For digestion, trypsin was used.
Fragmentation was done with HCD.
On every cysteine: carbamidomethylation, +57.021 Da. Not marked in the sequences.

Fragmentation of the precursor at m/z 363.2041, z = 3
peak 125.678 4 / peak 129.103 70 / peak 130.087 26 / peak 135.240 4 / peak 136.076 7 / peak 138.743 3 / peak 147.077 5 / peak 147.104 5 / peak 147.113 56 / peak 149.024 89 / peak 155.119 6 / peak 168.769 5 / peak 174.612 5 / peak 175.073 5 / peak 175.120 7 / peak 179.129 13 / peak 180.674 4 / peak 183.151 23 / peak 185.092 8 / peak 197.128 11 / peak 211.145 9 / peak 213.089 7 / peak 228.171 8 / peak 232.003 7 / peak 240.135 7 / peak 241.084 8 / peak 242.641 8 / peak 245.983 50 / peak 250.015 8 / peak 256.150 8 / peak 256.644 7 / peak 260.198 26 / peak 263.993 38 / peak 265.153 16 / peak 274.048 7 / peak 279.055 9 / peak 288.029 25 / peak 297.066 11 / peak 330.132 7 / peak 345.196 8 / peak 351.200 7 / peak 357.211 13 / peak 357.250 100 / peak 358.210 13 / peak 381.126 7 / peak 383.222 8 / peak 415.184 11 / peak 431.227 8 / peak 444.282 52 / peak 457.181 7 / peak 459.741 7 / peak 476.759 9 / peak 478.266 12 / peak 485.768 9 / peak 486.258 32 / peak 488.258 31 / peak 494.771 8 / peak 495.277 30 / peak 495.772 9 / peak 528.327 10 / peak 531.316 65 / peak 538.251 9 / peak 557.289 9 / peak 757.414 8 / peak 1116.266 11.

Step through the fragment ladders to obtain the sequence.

Precursor m/z 363.2041 at 3+ works out to 1086.590 Da neutral mass.

y fragments, read from the C-terminus, starting with one water and one proton (19.018):
y1 147.113: +128.095 = K
y2 260.198: +113.085 = L/I
y3 357.250: +97.052 = P
y4 444.282: +87.032 = S
y5 531.316: +87.034 = S
Mass difference, last y ion to MH+: 556.28 = an unresolved gap

b series, reading in from the N-terminus, initial value a proton (1.007):
b2 228.171: +227.164 = a gap that may be K + V (this step gives no order)
b3 357.211: +129.040 = E
b4 486.258: +129.047 = E
b5 557.289: +71.031 = A

What the steps support is [227.164]EEASSPLK; they leave the rest open. Mass does not tell L from I, so L stands for either.

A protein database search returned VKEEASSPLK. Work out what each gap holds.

227.164: VK, 227.163 by calculation
The whole peptide comes to 1086.592 Da, against 1086.590 measured.

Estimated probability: 0.99
Annotated peaks: 147.11: y1; 260.20: y2; 357.25: y3; 179.13: y3 2+; 444.28: y4; 531.32: y5; 494.77: y9 2+; 228.17: b2; 357.21: b3; 486.26: b4; 557.29: b5; 129.10: y1-H2O; 130.09: y1-NH3; 485.77: y9-H2O 2+; 211.15: b2-NH3; 330.13: int. EEA